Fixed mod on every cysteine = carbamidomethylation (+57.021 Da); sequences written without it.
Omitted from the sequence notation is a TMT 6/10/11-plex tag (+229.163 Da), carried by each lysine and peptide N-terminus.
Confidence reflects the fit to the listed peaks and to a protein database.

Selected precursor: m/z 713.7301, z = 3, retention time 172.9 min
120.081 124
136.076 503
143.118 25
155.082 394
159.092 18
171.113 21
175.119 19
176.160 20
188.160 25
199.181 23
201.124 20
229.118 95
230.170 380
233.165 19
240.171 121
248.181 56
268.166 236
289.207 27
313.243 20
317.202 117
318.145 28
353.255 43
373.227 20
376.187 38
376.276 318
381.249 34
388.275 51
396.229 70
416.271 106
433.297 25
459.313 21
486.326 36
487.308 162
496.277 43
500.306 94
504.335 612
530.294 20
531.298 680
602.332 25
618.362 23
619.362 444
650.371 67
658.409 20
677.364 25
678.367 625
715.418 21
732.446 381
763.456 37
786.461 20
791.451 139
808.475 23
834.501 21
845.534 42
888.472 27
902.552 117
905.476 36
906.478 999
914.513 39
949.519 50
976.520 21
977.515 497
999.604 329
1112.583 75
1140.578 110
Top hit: SVDFLDAYPGILDQK (99%)
Mods: only the fixed ones
Calculated monoisotopic mass: 2138.1665 Da
Precursor mass error: +0.9 ppm
Bond coverage: 14 of 14
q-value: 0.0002
Protein match: Peroxisomal acyl-coenzyme A oxidase 3 (ACOX3, O15254)
Measured neutral mass: 2138.168 Da
Matched peaks:
120.081	immonium F
136.076	immonium Y
143.118	internal-GI-28
155.082	internal-PG
171.113	internal-GI
201.124	internal-LD-28
229.118	internal-LD
230.170	intact tag
268.166	internal-PGI
289.207	a1
317.202	b1
318.145	internal-YPG
376.187	internal-DFL
376.276	y1
381.249	internal-PGIL
388.275	a2
416.271	b2
486.326	y2-18
487.308	y2-17
496.277	internal-PGILD
500.306	y7^2
504.335	y2
531.298	b3
602.332	y3-17
619.362	y3
650.371	a4
678.367	b4
715.418	y4-17
732.446	y4
763.456	a5
791.451	b5
845.534	y5
888.472	b6-18
902.552	y6
906.478	b6
949.519	a7
977.515	b7
999.604	y7
1112.583	a8
1140.578	b8

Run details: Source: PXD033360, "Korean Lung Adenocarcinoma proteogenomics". Material from Homo sapiens was analysed. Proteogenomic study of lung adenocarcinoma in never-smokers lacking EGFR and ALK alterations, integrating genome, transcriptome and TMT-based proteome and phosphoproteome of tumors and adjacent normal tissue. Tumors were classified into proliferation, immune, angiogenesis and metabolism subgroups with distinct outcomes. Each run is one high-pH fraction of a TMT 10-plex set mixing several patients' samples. The sample: material: lung tissue; clinical group: never-smoker lung adenocarcinoma without EGFR or ALK alteration; extract: tryptic peptides, high-pH reversed-phase fraction, global proteome; fraction: 21. Proteins were proteolysed with trypsin. MS2 spectra: HCD, acquired on Q Exactive.